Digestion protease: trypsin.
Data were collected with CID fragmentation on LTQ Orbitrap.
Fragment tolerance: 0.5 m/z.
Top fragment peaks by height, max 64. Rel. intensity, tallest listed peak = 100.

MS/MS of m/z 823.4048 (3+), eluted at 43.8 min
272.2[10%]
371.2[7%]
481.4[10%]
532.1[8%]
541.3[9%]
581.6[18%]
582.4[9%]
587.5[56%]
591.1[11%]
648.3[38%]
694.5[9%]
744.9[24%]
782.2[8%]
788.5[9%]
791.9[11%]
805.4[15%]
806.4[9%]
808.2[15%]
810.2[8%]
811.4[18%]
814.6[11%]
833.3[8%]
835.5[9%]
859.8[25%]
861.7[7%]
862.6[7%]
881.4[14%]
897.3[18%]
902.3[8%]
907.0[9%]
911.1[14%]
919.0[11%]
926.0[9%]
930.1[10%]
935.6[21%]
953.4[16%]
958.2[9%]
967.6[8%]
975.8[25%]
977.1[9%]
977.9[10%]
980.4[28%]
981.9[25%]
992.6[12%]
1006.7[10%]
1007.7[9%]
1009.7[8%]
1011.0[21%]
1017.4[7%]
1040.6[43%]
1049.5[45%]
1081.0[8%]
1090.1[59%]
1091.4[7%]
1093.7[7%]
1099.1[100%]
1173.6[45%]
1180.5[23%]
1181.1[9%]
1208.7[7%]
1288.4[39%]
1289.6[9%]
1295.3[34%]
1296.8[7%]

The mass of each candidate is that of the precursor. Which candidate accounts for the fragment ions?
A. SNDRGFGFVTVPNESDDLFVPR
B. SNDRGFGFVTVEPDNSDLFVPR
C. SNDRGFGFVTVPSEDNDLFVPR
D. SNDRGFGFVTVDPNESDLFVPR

D, peptide SNDRGFGFVTVDPNESDLFVPR. Count of matched b and y ions: 15 for A, 17 for B, 15 for C and 21 for D.

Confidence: 99%
Fragment matches: b(20)++ at 1099.1, b(20)-H2O++ at 1090.1, y(10)++ at 587.5, y(10) at 1173.6, b(19)++ at 1049.5, b(19)-H2O++ at 1040.6, y(11) at 1288.4, b(12)++ at 648.3, b(12) at 1295.3, b(9) at 980.4, b(18)++ at 975.8, y(13)++ or b(14)-H2O++ at 744.9, b(11) at 1180.5, b(8) at 881.4, b(11)++ at 591.1, y(2) at 272.2, y(11) iso1 at 1289.6, b(10)++ at 541.3, y(12)++ at 694.5, y(7) at 833.3, y(3) at 371.2, b(16)++ at 861.7